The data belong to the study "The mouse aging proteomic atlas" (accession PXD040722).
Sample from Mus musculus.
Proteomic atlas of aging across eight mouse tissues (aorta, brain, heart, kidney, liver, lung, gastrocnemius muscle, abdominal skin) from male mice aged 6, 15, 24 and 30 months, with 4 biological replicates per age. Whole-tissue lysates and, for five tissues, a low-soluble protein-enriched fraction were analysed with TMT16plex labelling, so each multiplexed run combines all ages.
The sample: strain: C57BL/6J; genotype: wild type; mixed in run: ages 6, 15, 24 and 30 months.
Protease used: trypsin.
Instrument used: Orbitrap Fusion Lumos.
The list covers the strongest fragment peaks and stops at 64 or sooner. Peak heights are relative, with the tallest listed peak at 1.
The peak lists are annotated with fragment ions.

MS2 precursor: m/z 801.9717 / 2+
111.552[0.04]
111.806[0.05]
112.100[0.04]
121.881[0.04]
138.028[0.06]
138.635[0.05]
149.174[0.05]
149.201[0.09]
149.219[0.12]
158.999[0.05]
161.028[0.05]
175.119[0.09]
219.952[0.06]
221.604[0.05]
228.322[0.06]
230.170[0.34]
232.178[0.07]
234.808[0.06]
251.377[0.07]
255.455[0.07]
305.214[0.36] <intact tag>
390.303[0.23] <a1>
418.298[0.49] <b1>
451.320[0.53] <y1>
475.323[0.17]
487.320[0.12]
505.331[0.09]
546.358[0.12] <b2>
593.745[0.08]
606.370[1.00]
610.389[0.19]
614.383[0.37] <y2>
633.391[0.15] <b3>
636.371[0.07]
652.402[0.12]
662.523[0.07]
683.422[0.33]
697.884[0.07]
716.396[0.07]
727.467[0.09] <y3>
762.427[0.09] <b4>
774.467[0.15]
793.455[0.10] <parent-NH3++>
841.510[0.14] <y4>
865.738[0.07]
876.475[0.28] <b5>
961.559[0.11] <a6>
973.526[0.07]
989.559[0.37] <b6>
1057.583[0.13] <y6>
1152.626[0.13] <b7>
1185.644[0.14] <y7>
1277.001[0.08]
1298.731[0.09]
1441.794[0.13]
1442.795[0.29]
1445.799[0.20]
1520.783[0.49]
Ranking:
1. (tmtpro)-LQSENLYK(tmtpro)	high
PTMs: a TMTpro tag on the N-terminus and a TMTpro tag on K8
Elemental formula: C60[13C]14H121N13[15N]4O21
Calculated monoisotopic mass: 1601.9274 Da
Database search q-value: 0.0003
From protein: Nebulin (Neb, A0A571BF58)
Species: Mus musculus